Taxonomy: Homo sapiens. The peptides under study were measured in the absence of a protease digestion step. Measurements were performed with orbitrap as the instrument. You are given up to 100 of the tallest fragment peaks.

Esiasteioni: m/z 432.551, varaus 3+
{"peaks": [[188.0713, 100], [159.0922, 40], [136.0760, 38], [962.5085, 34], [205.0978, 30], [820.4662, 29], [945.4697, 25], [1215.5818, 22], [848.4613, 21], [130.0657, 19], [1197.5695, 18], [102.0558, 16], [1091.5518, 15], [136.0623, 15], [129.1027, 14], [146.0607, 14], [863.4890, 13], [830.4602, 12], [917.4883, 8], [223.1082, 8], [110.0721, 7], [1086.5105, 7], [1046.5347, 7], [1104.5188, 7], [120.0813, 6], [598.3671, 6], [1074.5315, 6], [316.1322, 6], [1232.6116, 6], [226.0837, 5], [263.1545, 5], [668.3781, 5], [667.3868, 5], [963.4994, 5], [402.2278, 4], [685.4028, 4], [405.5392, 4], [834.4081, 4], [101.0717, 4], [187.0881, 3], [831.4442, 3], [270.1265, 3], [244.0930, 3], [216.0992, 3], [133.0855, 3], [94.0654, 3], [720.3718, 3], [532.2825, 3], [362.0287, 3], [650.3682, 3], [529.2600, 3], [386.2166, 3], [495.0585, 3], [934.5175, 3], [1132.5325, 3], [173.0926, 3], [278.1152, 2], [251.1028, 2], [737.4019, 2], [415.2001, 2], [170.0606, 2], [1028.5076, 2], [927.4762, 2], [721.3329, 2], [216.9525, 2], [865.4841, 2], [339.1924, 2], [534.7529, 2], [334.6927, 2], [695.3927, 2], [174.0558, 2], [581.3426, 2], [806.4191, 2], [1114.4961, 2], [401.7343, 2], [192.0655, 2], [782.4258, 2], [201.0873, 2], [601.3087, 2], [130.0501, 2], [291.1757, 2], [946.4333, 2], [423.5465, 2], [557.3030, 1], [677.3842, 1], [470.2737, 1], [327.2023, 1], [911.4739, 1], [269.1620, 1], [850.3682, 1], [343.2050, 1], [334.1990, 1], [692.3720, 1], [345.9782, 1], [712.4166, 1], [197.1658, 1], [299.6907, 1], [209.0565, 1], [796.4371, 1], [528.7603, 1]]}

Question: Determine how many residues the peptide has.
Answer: It contains 10 residues.

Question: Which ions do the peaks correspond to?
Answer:
- 205.10: y1 +W
- 598.37: b5
- 299.69: b5 2+
- 685.40: b6 +S
- 343.21: b6 2+
- 848.46: b7 +Y
- 962.51: b8 +N
- 1091.55: b9 +E
- 187.09: y1-H2O
- 316.13: y2-H2O
- 581.34: b5-NH3
- 291.18: b5-NH3 2+
- 667.39: b6-H2O
- 668.38: b6-NH3
- 334.20: b6-H2O 2+
- 334.69: b6-NH3 2+
- 830.46: b7-H2O
- 831.44: b7-NH3
- 1074.53: b9-NH3
- 820.47: a7
- 934.52: a8
- 470.27: int. LRAE
- 102.06: immonium E
- 136.08: immonium Y
- 159.09: immonium W

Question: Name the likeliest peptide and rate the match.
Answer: KLRAESYNEW, 0.99

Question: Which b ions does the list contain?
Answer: b5, b6, b7, b8 and b9.